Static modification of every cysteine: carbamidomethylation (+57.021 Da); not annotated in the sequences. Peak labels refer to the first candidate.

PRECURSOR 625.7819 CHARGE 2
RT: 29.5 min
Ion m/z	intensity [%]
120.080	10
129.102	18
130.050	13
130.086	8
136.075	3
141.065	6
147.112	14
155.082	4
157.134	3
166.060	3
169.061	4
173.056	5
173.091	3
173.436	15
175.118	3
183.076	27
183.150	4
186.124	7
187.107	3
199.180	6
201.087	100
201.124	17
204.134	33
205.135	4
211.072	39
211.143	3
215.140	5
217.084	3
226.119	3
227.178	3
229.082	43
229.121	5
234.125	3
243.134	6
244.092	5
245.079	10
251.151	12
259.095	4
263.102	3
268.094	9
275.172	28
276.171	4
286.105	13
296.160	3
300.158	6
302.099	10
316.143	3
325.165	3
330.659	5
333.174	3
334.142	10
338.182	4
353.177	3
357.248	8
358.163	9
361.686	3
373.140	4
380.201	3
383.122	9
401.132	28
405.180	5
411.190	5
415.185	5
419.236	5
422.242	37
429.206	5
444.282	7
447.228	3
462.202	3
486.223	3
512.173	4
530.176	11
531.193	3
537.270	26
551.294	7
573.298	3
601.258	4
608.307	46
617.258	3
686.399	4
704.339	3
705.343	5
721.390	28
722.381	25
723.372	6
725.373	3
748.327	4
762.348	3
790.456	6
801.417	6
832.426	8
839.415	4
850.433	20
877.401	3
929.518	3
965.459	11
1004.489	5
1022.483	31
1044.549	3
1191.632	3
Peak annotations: 120.08 is immonium F | 129.10 is y1-H2O | 130.05 is a1 | 130.09 is y1-NH3 | 147.11 is y1 | 173.06 is internal GD | 186.12 is y2-H2O | 187.11 is y2-NH3 | 201.09 is a2 | 204.13 is y2 | 211.07 is b2-H2O | 215.14 is internal EL-CO | 217.08 is internal DE-CO | 229.08 is b2 | 243.13 is internal EL | 244.09 is internal AGD | 245.08 is internal DE | 263.10 is internal DF | 268.09 is b3-H2O | 275.17 is y3 | 286.11 is b3 | 300.16 is internal LAD | 302.10 is internal GDE | 334.14 is internal ADF | 358.16 is internal DEL | 383.12 is b4-H2O | 401.13 is b4 | 405.18 is internal ADFA | 415.19 is internal GDEL | 422.24 is y4 | 447.23 is internal LADF | 530.18 is b5 | 537.27 is y5 | 608.31 is y6 | 721.39 is y7 | 832.43 is y8-H2O | 850.43 is y8 | 965.46 is y9 | 1022.48 is y10
Candidate: (+42.01)-DAGDELADFAGK
Probability correct: 75%
Lower-ranked matches: something else (25%)
Observed mass: 1249.549 Da

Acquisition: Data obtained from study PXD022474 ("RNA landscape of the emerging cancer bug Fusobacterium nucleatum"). Taxon: Fusobacterium nucleatum subsp. nucleatum ATCC 23726. Sample details: strain: ATCC 23726. Digestion of the proteins employed trypsin. Spectra were acquired by HCD fragmentation; the instrument was Orbitrap Fusion.